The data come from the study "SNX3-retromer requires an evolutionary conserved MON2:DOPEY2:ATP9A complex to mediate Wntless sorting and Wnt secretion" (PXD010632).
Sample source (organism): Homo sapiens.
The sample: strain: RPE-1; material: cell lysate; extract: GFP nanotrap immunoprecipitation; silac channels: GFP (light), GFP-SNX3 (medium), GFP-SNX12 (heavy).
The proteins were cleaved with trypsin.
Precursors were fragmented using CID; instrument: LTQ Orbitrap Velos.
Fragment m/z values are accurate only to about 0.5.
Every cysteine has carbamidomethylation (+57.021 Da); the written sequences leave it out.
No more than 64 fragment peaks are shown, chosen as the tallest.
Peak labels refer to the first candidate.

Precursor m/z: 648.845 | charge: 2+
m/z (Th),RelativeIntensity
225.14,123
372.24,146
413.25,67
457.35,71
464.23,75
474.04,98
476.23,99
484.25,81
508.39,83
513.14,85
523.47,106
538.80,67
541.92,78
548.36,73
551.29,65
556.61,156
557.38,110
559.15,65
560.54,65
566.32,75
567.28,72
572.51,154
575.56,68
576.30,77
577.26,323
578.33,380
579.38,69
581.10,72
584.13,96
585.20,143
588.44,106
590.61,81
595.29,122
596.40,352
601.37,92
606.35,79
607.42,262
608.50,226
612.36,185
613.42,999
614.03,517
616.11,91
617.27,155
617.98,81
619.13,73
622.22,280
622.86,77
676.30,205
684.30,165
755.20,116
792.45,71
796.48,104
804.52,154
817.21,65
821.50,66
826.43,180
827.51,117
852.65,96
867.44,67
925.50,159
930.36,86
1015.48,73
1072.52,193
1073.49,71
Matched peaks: y4 = 484.25 | y6 +SL = 684.30 | y7 +A = 755.20 | y8 +A = 826.43 | y9 +V = 925.50 | y10 +F = 1072.52 | b2 +SH = 225.14 | b3 +F = 372.24 | b6 +VAA = 613.42 | y11-18^2 = 596.40 | b6-18 = 595.29 | y8 M+1 = 827.51 | y10 M+1 = 1073.49
Potential peptides:
#1 SHFVAASLSNQK(+8) - 0.99
Modifications: a heavy SILAC label on K12
Intensity explained: 31%
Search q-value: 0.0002
Precursor neutral mass: 1295.675 Da